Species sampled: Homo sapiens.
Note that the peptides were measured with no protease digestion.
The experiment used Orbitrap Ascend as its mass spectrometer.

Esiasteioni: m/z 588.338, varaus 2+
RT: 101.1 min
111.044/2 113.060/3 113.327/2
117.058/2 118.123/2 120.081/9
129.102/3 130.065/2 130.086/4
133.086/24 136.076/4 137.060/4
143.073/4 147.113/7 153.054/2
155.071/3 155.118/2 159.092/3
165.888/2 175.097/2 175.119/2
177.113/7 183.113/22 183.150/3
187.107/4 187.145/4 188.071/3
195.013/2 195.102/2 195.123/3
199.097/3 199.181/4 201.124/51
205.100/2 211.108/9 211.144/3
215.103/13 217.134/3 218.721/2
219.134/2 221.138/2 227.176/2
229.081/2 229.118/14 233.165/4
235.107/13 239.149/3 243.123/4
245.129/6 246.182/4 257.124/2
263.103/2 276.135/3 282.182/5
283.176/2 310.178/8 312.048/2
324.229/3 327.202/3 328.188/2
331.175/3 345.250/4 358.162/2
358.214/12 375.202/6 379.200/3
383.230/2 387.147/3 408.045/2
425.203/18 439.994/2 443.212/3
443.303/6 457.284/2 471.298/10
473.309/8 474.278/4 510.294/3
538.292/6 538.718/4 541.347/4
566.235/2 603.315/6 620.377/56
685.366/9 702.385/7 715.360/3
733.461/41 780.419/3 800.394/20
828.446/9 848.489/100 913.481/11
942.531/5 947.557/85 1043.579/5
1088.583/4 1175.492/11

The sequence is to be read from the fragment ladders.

The precursor ion (m/z 588.338, charge 2+) has a neutral mass of 1174.661 Da.

y series (read from the C-terminus; start 19.018, water plus a proton):
y1 147.113: +128.095 = K
y2 246.182: +99.069 = V
y3 345.250: +99.068 = V
y4 473.309: +128.059 = Q
y5 620.377: +147.068 = F
y6 733.461: +113.084 = L/I
y7 848.489: +115.028 = D
y8 947.557: +99.068 = V
Spacing between the final y ion and MH+: 228.11 = a gap, perhaps D + L/I, or E + V, or M + P

b ladder from the N-terminus, baseline proton = 1.007:
b2 229.118: +228.111 = a gap, perhaps D + L/I, or E + V, or M + P
b3 328.188: +99.070 = V
b4 443.212: +115.024 = D

Together the steps give [gap 228.111]VDLFQVVK, with each open stretch written as its mass. L is written for L/I.

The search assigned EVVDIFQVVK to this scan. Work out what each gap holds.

EV weighs 228.111, for the gap of 228.111.
Calculated mass 1174.660 Da; observed 1174.661 Da.

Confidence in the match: almost certain
Ion assignments: 147.113 = y1, 246.182 = y2, 345.250 = y3, 473.309 = y4, 620.377 = y5, 733.461 = y6, 848.489 = y7, 947.557 = y8, 474.278 = y8²⁺, 229.118 = b2, 328.188 = b3, 443.212 = b4, 129.102 = y1-H2O, 130.086 = y1-NH3, 211.108 = b2-H2O, 310.178 = b3-H2O, 425.203 = b4-H2O, 538.292 = b5-H2O, 201.124 = a2, 187.107 = VD-CO internal, 215.103 = VD internal, 276.135 = FQ internal, 327.202 = QVV internal, 375.202 = FQV internal, 120.081 = immonium F